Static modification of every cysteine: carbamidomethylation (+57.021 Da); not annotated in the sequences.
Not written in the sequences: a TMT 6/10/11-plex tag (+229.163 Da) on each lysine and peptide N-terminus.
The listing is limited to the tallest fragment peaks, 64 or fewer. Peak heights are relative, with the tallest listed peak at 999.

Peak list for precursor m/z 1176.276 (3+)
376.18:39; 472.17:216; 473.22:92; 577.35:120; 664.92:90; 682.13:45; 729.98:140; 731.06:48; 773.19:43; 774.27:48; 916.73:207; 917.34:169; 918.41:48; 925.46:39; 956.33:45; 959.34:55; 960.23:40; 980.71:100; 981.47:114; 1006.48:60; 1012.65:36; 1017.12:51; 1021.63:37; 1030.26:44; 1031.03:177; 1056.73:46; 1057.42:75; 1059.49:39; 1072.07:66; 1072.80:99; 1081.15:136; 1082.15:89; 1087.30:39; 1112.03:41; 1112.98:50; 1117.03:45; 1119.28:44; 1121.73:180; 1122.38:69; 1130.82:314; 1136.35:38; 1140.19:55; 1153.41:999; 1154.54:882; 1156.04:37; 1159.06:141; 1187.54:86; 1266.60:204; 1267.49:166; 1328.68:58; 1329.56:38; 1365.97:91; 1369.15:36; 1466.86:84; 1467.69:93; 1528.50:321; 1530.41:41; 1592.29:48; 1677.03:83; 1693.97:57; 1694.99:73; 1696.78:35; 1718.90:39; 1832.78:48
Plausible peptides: {"DRN[Deamidated]DLLSGIDEFLDQVTVLPPGEWDPSIR": "45%", "DRNDLLSGIDEFLDQVTVLPPGEWDPSIR selected as M+1": "30%", "DRNDLLSGIDEFLDQ[Deamidated]VTVLPPGEWDPSIR": "5%", "none of these": "20%"}
Species: Homo sapiens | Precursor neutral mass: 3525.806 Da
Labelled peaks, taking the likeliest candidate: 472.17: y4, 773.19: y6, 959.34: y8, 1153.41: y10, 577.35: y10²⁺, 1266.60: y11, 1365.97: y12, 1466.86: y13, 1693.97: y15, 729.98: b11²⁺, 1718.90: b13, 917.34: b14²⁺, 981.47: b15²⁺, 1031.03: b16²⁺, 1130.82: b18²⁺, 1187.54: b19²⁺, 1528.50: b25²⁺, 1677.03: b28²⁺, 960.23: y8 M+1, 1154.54: y10 M+1, 1267.49: y11 M+1, 1467.69: y13 M+1, 1694.99: y15 M+1

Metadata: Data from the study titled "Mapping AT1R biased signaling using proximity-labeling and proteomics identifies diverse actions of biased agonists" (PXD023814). Material from Homo sapiens was analysed. Sample details: material: cells (streptavidin-enriched proximity-labeled proteins); genotype: doxycycline-inducible AT1R-APEX overexpression; extract: biotin-streptavidin enrichment; method: TMT multiplexed labeling, Orbitrap. The sample was digested using trypsin. The spectra were recorded with CID fragmentation. Low-resolution MS/MS; allow 0.5 m/z on fragment masses.